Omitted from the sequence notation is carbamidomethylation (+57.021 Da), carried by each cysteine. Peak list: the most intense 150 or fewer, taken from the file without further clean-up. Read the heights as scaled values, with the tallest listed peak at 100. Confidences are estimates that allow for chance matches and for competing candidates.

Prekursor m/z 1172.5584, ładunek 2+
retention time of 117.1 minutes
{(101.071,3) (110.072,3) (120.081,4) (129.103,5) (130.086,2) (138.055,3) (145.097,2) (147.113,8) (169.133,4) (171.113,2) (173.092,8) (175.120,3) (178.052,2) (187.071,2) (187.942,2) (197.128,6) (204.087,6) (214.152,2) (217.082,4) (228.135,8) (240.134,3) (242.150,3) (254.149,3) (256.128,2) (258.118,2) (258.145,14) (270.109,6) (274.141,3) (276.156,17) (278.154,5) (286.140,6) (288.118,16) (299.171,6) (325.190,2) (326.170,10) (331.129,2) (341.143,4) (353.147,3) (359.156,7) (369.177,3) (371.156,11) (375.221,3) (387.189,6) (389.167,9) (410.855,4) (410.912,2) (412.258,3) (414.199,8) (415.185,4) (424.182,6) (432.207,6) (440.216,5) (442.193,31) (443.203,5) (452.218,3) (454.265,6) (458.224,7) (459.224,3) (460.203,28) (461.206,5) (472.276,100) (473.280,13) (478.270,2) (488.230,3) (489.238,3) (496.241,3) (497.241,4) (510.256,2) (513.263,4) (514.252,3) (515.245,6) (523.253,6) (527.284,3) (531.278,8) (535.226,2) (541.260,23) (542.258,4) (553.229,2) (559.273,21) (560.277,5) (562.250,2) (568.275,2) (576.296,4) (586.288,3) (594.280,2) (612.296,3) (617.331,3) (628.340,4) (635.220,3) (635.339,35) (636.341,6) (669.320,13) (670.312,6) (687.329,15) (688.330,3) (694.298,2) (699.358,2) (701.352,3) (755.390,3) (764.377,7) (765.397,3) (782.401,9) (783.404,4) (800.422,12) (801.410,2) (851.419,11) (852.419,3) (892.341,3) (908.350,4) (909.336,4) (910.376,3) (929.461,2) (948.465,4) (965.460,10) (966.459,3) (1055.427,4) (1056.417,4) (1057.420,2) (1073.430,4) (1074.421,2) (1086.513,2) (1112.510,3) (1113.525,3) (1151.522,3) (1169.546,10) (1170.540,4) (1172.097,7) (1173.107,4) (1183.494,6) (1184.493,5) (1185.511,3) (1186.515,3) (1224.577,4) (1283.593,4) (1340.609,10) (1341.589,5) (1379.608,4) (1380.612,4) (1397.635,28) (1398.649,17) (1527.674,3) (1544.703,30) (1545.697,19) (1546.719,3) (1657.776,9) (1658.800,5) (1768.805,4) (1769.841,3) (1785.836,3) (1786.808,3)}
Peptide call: TATDAVQIFGGNGFNSEYPVEK
Estimated probability: 90%
Other possibilities: TADTAVQIFGGNGFNSEYPVEK [5%]
The order of two neighbouring residues is in doubt.
Theoretical neutral mass: 2343.1019 Da
Cleavages seen: 20 of 21
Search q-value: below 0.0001
Protein match: Medium-chain specific acyl-CoA dehydrogenase, mitochondrial (DPMN_179568, A0A9D4IKW3)
Location: 370-391
Observed mass: 2343.102 Da
Fragment annotation under the best match: 472.276 is y4, 635.339 is y5, 442.193 is b5-H2O, 1544.703 is y14, 1397.635 is y13, 460.203 is b5, 541.260 is b6-H2O, 559.273 is b6, 1545.697 is y14 M+1, 1398.649 is y13 M+1, 276.156 is y2, 288.118 is int(ATD), 687.329 is b7, 258.145 is y2-H2O, 473.280 is y4 M+1, 669.320 is b7-H2O, 800.422 is b8, 851.419 is y7, 371.156 is b4-H2O, 1169.546 is y10, 326.170 is int(PVE), 965.460 is y8, 1340.609 is y12, 389.167 is b4, 782.401 is b8-H2O, 1657.776 is y15, 531.278 is a6, 228.135 is int(VQ), 173.092 is b2, 414.199 is int(DAVQ), 147.113 is y1, 764.377 is y6, 359.156 is int(ATDA), 299.171 is int(AVQ), 432.207 is a5, 670.312 is b7-NH3, 286.140 is int(DAV), 387.189 is int(TDAV), 197.128 is int(PV), 636.341 is y5 M+1, 270.109 is int(ATD-H2O), 454.265 is y4-H2O, 560.277 is b6 M+1, 129.103 is y1-H2O, 461.206 is b5 M+1, 783.404 is b8-H2O M+1, 542.258 is b6-H2O M+1, 1283.593 is y11, 217.082 is int(TD), 1380.612 is y13-NH3, 1170.540 is y10 M+1, 120.081 is imm(F), 1768.805 is y16-NH3, 169.133 is int(PV-CO), 1379.608 is y13-H2O, 101.071 is imm(Q), 375.221 is y3, 966.459 is y8 M+1, 1785.836 is y16, 412.258 is int(AVQI), 1112.510 is y9, 1151.522 is y10-H2O, 1527.674 is y14-NH3, 489.238 is int(EYPV), 688.330 is b7 M+1, 242.150 is int(QI), 617.331 is y5-H2O, 852.419 is y7 M+1, 274.141 is b3, 929.461 is b9-H2O, 171.113 is int(AV), 187.071 is int(DA), 256.128 is b3-H2O, 1086.513 is y20^2, 145.097 is a2, 130.086 is y1-NH3

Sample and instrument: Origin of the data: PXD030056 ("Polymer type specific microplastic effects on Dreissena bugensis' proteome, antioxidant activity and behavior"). The sample material stems from Dreissena rostriformis bugensis. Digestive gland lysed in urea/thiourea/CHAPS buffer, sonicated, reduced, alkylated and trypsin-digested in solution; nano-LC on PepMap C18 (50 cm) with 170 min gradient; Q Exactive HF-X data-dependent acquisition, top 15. Conditions of this sample: material: digestive gland. Protease: trypsin. Spectrometer: Q Exactive HF-X.